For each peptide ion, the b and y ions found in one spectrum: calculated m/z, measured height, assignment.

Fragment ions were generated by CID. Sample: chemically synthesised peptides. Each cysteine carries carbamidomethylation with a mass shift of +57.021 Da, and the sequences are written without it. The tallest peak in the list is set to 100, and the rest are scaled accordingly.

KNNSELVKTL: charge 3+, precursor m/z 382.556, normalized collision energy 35
122.08	1	b2 2+
132.10	2	y1
179.10	1	b3 2+
181.13	1	y3 2+
222.61	1	b4 2+
230.66	10	y4 2+
233.15	1	y2
243.15	1	b2
287.14	59	b5 2+
287.20	59	y5 2+
343.68	28	b6 2+
351.72	2	y6 2+
357.19	6	b3
361.24	22	y3
393.21	8	b7 2+
395.24	2	y7 2+
444.22	8	b4
452.26	3	y8 2+
457.26	2	b8 2+
460.31	66	y4
507.78	23	b9 2+
509.28	8	y9 2+
573.26	100	b5
573.40	100	y5
686.35	7	b6
702.44	1	y6
785.42	1	b7
789.47	1	y7
903.51	1	y8
913.51	1	b8

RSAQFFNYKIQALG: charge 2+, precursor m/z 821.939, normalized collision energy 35
244.14	1	b2
315.18	5	b3
388.22	9	y4
426.21	11	b7 2+
443.24	25	b4
501.30	5	y5
507.74	6	b8 2+
527.29	6	y9 2+
590.30	30	b5
628.33	37	b10 2+
629.40	24	y6
692.36	50	b11 2+
700.37	6	y12 2+
727.88	97	b12 2+
737.37	42	b6
784.42	100	b13 2+
792.46	9	y7
851.42	39	b7
906.50	5	y8
1014.48	94	b8
1053.57	4	y9
1142.57	40	b9
1200.64	2	y10
1255.66	43	b10
1328.70	1	y11
1383.72	4	b11
1486.77	1	y13

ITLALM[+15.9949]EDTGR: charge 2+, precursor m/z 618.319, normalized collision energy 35
175.12	1	y1
215.14	8	b2
232.14	7	y2
289.13	1	y5 2+
328.22	4	b3
333.19	16	y3
362.65	1	y6 2+
399.26	24	b4
419.19	9	y7 2+
448.22	14	y4
454.71	2	y8 2+
511.25	100	y9 2+
512.34	17	b5
561.78	22	y10 2+
577.26	34	y5
659.38	9	b6
724.29	69	y6
788.42	7	b7
837.38	67	y7
903.45	11	b8
908.41	57	y8
1004.50	5	b9
1021.50	36	y9
1061.52	2	b10
1122.55	3	y10

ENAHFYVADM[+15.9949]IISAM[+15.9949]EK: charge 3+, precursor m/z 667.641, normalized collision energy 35
212.10	1	y3 2+
226.60	1	b4 2+
244.09	1	b2
247.62	1	y4 2+
276.16	3	y2
291.13	1	y5 2+
300.13	1	b5 2+
315.13	1	b3
347.68	4	y6 2+
381.66	1	b6 2+
404.22	2	y7 2+
423.19	17	y3
431.20	2	b7 2+
452.19	1	b4
466.72	2	b8 2+
477.74	9	y8 2+
494.23	27	y4
524.23	8	b9 2+
535.25	9	y9 2+
570.77	10	y10 2+
581.26	92	y5
597.75	63	b10 2+
599.26	16	b5
620.30	4	y11 2+
654.29	72	b11 2+
694.34	100	y6
701.83	11	y12 2+
710.83	44	b12 2+
754.35	22	b13 2+
762.32	5	b6
775.37	2	y13 2+
789.87	13	b14 2+
807.43	24	y7
861.39	14	b7
863.38	7	b15 2+
879.42	2	y15 2+
927.91	6	b16 2+
932.43	10	b8
936.44	1	y16 2+
954.46	4	y8
1047.45	6	b9
1069.49	2	y9
1140.53	1	y10
1194.49	8	b10
1239.60	1	y11
1307.57	3	b11
1402.66	1	y12
1420.66	1	b12
1507.69	1	b13

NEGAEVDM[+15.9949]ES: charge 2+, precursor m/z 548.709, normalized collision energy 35
235.09	7	y2
244.09	47	b2
301.11	24	b3
372.15	49	b4
382.13	17	y3
497.15	58	y4
501.19	70	b5
596.22	48	y5
600.26	61	b6
715.29	29	b7
725.27	63	y6
796.30	9	y7
853.32	100	y8
862.32	17	b8
982.37	2	y9
991.37	5	b9

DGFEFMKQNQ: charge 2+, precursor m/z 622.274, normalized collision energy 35
173.06	1	b2
261.12	16	y2
320.12	28	b3
389.18	11	y3
398.19	2	y6 2+
428.19	1	b7 2+
449.17	44	b4
492.22	6	b8 2+
517.27	88	y4
536.25	19	y8 2+
564.76	11	y9 2+
596.24	69	b5
648.31	79	y5
727.28	80	b6
795.38	100	y6
855.37	17	b7
924.42	48	y7
983.43	51	b8
1071.49	1	y8
1097.47	71	b9
1128.51	1	y9

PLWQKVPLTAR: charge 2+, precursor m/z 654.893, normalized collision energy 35
211.14	6	b2
246.16	2	y2
279.17	1	y5 2+
327.19	2	b5 2+
347.20	3	y3
397.22	14	b3
425.25	1	b7 2+
460.29	3	y4
481.79	21	b8 2+
525.28	32	b4
532.32	5	b9 2+
549.82	78	y9 2+
557.34	100	y5
606.37	15	y10 2+
656.41	2	y6
752.45	37	b6
784.50	59	y7
849.50	1	b7
912.56	34	y8
962.58	36	b8
1063.63	3	b9
1098.64	13	y9
1134.67	5	b10
1211.73	1	y10

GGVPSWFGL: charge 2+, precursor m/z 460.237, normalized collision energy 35
132.10	2	y1
189.12	8	y2
214.12	23	b3
311.17	4	b4
336.19	44	y3
398.20	3	b5
522.27	2	y4
584.28	47	b6
609.30	8	y5
706.36	100	y6
731.35	14	b7
788.37	18	b8
805.42	3	y7
862.45	1	y8

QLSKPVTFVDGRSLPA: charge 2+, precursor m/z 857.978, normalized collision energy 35
242.15	3	b2
300.19	2	y3
329.18	4	b3
387.22	2	y4
451.26	2	b8 2+
457.28	10	b4
481.26	3	y9 2+
543.32	10	y5
554.33	8	b5
558.31	8	b10 2+
581.32	9	y11 2+
600.35	94	y6
629.84	8	y12 2+
653.40	14	b6
664.87	7	b12 2+
693.89	22	y13 2+
708.39	21	b13 2+
715.37	57	y7
737.41	25	y14 2+
754.45	25	b7
764.93	45	b14 2+
793.95	9	y15 2+
813.45	34	b15 2+
814.44	46	y8
901.51	4	b8
961.51	14	y9
1000.58	17	b9
1062.56	26	y10
1115.61	28	b10
1161.63	6	y11
1172.63	4	b11
1258.68	100	y12
1328.73	2	b12
1386.77	3	y13
1415.76	1	b13
1473.81	6	y14
1528.85	7	b14

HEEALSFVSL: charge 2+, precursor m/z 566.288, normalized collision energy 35
219.13	40	y2
267.11	1	b2
290.64	1	b5 2+
318.20	7	y3
334.16	1	b6 2+
396.15	1	b3
407.69	3	b7 2+
457.22	45	b8 2+
465.27	9	y4
467.19	1	b4
500.74	100	b9 2+
552.30	12	y5
580.27	15	b5
665.39	1	y6
667.30	10	b6
736.42	1	y7
814.37	17	b7
865.47	1	y8
913.44	84	b8
994.51	1	y9
1000.47	8	b9

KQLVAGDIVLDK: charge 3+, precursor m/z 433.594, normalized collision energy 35
129.08	5	b2 2+
147.11	3	y1
188.12	1	y3 2+
235.16	4	b4 2+
237.65	12	y4 2+
257.16	3	b2
262.14	9	y2
270.68	16	b5 2+
294.19	22	y5 2+
299.19	6	b6 2+
351.71	10	y6 2+
356.70	24	b7 2+
370.24	5	b3
375.22	67	y3
380.22	27	y7 2+
413.25	90	b8 2+
415.73	28	y8 2+
462.78	49	b9 2+
465.27	3	y9 2+
469.31	23	b4
474.29	100	y4
519.32	17	b10 2+
521.81	4	y10 2+
540.35	24	b5
576.83	7	b11 2+
587.38	13	y5
597.37	9	b6
702.40	5	y6
712.40	32	b7
759.42	10	y7
825.48	15	b8
830.46	4	y8
924.55	1	b9
1037.64	1	b10

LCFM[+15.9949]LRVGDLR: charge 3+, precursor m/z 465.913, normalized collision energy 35
175.12	3	y1
202.12	1	y3 2+
274.12	24	b2
280.16	1	y5 2+
288.20	83	y2
358.21	1	y6 2+
403.23	2	y3
414.76	3	y7 2+
419.21	6	b6 2+
421.19	4	b3
460.25	3	y4
488.27	9	y8 2+
497.25	1	b8 2+
554.77	77	b9 2+
559.32	2	y5
561.81	100	y9 2+
568.23	3	b4
611.31	2	b10 2+
641.82	62	y10 2+
681.31	1	b5
715.42	1	y6
837.41	4	b6
993.50	1	b8
1108.53	1	b9